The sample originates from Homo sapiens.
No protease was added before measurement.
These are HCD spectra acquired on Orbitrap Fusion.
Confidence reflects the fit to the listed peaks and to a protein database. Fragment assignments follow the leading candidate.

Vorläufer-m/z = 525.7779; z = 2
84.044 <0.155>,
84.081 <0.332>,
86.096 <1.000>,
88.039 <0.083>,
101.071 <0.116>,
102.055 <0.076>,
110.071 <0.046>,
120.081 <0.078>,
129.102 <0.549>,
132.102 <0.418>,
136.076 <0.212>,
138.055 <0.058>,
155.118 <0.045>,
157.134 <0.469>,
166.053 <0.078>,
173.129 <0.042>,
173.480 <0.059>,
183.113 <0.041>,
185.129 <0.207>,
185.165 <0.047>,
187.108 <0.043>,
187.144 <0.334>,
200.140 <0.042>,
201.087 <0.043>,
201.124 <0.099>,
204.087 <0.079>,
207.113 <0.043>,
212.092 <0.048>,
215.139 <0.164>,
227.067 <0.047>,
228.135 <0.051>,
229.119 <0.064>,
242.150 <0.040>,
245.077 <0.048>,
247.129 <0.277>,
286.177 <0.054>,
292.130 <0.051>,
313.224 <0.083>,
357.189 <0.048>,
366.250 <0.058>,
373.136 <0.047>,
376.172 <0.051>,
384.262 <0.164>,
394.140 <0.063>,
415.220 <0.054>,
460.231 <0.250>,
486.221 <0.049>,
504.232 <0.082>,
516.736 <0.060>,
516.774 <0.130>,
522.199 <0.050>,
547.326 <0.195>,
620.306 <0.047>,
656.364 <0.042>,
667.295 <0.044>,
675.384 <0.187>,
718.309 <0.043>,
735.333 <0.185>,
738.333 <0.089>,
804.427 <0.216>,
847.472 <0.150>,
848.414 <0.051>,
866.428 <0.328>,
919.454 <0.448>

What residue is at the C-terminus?
It is leucine or isoleucine (L/I).

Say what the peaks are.
y1+ = 132.102, y2+ = 247.129, y3+ = 376.172, y4+ = 504.232, y5+ = 667.295, y6+ = 738.333, y7+ = 866.428, b2+ = 185.129, b3+ = 313.224, b4+ = 384.262, b5+ = 547.326, b6+ = 675.384, b7+ = 804.427, b8+ = 919.454, b8++ = 460.231, y2-H2O+ = 229.119, y4-H2O+ = 486.221, y7-H2O+ = 848.414, b4-H2O+ = 366.250, a2+ = 157.134, p-H2O++ = 516.774, KA internal = 200.140, ED-H2O internal = 227.067, ED internal = 245.077, YQ internal = 292.130, QED internal = 373.136, imm E-H2O = 84.044, imm K-NH3 = 84.081, imm L/I = 86.096, imm D = 88.039, imm Q = 101.071, imm E = 102.055, imm Y = 136.076

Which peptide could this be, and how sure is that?
ALKAYQEDL
Match probability: 99%

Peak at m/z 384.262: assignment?
What appears at m/z 384.262 is b4+, namely the first 4 residues (ALKA), charge 1+.

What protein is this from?
WW domain-binding protein 4 (WBP4, O75554), residues 72 to 80.

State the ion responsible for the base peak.
Ion imm L/I is the peak at m/z 86.096: the immonium ion of leucine or isoleucine.